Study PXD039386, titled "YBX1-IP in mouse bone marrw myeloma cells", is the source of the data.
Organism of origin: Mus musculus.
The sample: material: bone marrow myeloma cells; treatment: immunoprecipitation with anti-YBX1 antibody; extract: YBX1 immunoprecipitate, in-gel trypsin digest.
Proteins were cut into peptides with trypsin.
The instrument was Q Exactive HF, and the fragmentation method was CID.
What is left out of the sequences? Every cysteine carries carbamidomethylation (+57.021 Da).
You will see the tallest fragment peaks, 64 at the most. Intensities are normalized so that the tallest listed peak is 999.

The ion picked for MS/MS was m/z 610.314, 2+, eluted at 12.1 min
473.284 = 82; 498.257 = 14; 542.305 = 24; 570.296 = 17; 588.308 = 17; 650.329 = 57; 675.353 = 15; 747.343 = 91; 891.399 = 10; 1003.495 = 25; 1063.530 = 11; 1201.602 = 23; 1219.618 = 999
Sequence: AQFERDLQGR
Match probability: 0.60
Close rivals: none close
Measured neutral mass: 1218.613 Da
Peak identities: 473.28: y4; 570.30: y5-H2O; 588.31: y5; 747.34: b6; 1003.50: y8-NH3; 1219.62: precursor